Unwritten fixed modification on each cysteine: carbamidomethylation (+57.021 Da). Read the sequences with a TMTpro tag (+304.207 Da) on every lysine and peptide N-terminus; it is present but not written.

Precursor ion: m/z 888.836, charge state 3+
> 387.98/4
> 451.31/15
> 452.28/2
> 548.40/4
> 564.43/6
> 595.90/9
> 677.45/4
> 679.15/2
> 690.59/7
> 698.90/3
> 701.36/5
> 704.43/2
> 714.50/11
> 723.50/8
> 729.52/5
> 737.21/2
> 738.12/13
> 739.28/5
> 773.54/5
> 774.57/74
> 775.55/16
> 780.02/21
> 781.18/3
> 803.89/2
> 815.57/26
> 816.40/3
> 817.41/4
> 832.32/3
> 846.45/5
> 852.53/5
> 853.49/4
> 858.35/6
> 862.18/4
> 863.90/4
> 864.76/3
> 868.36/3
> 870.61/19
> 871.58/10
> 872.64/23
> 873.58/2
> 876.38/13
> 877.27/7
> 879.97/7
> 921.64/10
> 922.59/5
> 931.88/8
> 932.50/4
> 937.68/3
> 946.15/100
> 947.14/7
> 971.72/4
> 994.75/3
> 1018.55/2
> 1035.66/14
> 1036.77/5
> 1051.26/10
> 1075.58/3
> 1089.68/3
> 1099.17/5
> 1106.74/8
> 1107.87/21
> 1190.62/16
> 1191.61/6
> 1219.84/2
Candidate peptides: {"YHVEELDPSALANFPLLK": "very strong"}
Mods: only the fixed ones | Theoretical neutral mass: 2663.4820 Da | Intensity explained: 70% | Source protein: Glutathione S-transferase alpha-3 (Gsta3, P04904) | Location: 165-182 | Cleavage: one end was not made by the enzyme
Peak labels: 451.31 -> y1, 452.28 -> y1 13C, 564.43 -> y2, 595.90 -> b7^2, 677.45 -> y3, 704.43 -> b3, 714.50 -> b10-H2O^2, 723.50 -> b10^2, 738.12 -> y11^2, 774.57 -> y4, 775.55 -> y4 13C, 780.02 -> b11^2, 815.57 -> b12^2, 872.64 -> b13^2, 921.64 -> y5, 922.59 -> y5 13C, 946.15 -> b14^2, 1035.66 -> y6, 1036.77 -> y6 13C, 1051.26 -> b16^2, 1075.58 -> b6, 1089.68 -> y7-NH3, 1106.74 -> y7, 1107.87 -> b17^2, 1190.62 -> b7, 1191.61 -> b7 13C, 1219.84 -> y8

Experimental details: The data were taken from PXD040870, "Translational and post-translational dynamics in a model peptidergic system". Sample from Rattus norvegicus. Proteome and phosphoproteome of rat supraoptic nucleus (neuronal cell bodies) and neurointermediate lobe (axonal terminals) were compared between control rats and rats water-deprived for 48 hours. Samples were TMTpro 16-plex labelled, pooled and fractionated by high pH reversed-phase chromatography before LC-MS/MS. Experimental condition: strain: Sprague Dawley; material: supraoptic nucleus (neuronal cell bodies); group: treatments mixed within TMT plex: control and 48 h water deprivation; fraction: 13. Cleavage enzyme: trypsin. The measurements used Orbitrap Fusion Lumos as the mass spectrometer and CID for fragmentation. Expect fragment mass errors of up to 0.5 m/z.